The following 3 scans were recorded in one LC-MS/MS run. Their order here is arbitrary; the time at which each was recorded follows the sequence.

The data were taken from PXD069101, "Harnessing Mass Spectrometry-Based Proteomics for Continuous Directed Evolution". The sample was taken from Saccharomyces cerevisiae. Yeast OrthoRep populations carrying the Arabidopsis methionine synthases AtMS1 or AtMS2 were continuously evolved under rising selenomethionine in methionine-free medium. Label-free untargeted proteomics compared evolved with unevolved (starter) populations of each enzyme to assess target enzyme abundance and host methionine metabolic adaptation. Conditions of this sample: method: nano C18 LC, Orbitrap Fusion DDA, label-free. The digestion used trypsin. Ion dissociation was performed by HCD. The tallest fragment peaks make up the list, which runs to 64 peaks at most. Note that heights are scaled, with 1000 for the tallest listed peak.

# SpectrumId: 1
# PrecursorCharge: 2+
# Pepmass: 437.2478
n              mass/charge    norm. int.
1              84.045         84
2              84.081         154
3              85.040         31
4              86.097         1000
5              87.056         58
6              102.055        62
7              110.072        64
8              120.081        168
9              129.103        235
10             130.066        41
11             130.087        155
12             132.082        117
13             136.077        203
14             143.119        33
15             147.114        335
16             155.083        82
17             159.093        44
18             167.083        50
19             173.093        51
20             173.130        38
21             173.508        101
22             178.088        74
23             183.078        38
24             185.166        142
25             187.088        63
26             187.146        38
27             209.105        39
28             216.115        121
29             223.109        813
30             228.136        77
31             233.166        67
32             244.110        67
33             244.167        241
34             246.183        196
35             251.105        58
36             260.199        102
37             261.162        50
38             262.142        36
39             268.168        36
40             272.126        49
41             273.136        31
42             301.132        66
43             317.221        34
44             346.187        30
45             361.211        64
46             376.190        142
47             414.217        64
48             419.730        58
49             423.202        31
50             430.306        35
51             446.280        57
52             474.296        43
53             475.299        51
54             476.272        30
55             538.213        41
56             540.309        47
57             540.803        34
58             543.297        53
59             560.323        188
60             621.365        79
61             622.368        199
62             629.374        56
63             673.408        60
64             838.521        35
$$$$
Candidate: EAINWLK (0.99)
Ion assignments:
84.045  immonium E-H2O
84.081  immonium K-NH3
86.097  immonium L/I
87.056  immonium N
102.055  a1
129.103  y1-H2O
130.087  y1-NH3
147.114  y1
159.093  immonium W
173.093  a2
183.078  b2-H2O
260.199  y2
414.217  internal-INW
446.280  y3
543.297  y4-NH3
560.323  y4
673.408  y5
Elution time: 17.5 minutes

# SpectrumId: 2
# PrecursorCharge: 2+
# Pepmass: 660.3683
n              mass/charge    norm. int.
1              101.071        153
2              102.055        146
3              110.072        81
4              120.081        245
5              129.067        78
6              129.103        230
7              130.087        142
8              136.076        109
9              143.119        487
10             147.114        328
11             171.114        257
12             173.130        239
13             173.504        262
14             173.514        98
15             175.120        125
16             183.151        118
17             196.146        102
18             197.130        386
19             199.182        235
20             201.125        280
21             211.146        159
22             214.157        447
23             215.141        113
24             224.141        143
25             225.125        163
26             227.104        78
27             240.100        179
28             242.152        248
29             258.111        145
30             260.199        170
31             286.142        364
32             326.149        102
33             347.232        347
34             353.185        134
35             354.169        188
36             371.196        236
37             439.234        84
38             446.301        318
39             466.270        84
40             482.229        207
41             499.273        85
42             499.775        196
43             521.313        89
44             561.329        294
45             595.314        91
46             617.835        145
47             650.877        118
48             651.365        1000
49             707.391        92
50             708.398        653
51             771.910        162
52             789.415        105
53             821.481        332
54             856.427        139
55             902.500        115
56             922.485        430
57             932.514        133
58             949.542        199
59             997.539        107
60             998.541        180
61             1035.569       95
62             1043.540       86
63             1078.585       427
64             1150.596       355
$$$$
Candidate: QLEQLFDVSLK (0.99)
Ion assignments:
101.071  a1
102.055  immonium E
120.081  immonium F
129.103  y1-H2O
130.087  y1-NH3
147.114  y1
173.130  internal-SL-CO
201.125  internal-SL
214.157  a2
224.141  b2-H2O
225.125  b2-NH3
240.100  internal-EQ-H2O
242.152  b2
258.111  internal-EQ
260.199  y2
347.232  y3
353.185  b3-H2O
354.169  b3-NH3
371.196  b3
446.301  y4
466.270  y8-H2O++
482.229  b4-NH3
561.329  y5
595.314  b5-NH3
651.365  precursor-H2O++
708.398  y6
821.481  y7
856.427  b7-H2O
932.514  y8-NH3
949.542  y8
1078.585  y9
Elution time: 24.5 minutes

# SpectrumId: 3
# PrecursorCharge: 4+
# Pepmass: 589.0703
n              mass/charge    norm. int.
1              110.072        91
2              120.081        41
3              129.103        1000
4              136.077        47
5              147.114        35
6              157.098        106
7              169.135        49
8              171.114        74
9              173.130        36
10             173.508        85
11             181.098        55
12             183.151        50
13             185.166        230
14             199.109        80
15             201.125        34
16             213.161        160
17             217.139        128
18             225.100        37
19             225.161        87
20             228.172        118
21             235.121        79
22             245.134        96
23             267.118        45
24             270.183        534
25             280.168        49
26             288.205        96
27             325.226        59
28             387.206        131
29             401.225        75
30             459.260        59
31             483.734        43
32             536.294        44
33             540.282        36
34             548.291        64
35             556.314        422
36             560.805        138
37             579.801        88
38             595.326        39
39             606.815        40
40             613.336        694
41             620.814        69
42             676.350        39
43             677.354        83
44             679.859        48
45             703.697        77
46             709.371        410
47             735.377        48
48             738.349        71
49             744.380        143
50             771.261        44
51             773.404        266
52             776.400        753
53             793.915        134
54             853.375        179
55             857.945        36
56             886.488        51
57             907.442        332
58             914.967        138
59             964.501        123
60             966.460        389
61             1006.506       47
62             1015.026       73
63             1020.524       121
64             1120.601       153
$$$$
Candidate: VKPTVNQVETHPHLPQMELR (0.99)
Ion assignments:
110.072  immonium H
228.172  b2
288.205  y2
325.226  b3
387.206  y6++
540.282  internal-PTVNQ
548.291  y4
560.805  y9++
676.350  y5
679.859  y11++
709.371  y18+++
735.377  y12-H2O++
744.380  y12++
773.404  y6
793.915  y13++
857.945  y14++
886.488  y7
914.967  y15++
964.501  y16++
1015.026  y17++
1120.601  y9
Elution time: 15.5 minutes